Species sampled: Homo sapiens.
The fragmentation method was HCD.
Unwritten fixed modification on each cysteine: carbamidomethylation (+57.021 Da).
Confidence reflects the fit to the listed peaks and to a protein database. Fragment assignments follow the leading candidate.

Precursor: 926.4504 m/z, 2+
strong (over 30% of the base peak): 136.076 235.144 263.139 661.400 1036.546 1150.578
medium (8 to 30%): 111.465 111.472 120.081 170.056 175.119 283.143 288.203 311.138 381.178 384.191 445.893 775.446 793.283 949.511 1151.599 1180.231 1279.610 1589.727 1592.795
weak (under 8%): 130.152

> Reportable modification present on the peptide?
Nope.

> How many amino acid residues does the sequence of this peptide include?
The peptide has 15 residues.

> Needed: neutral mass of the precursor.
Computed: 1850.886 Da. Method: (m/z − 1.00728) × 2.

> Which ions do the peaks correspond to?
175.119 y1 | 288.203 y2 | 661.400 y5 | 775.446 y6 | 949.511 y8 | 1036.546 y9 | 1150.578 y10 | 1279.610 y11 | 263.139 b2 | 235.144 a2 | 283.143 YF-CO internal | 311.138 YF internal | 120.081 Imm-F | 136.076 Imm-Y

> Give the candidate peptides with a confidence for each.
YVYFENSSSNPYLIR [almost certain]

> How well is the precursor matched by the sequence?
By calculation the m/z is 926.4492, which means an error of +1.3 ppm.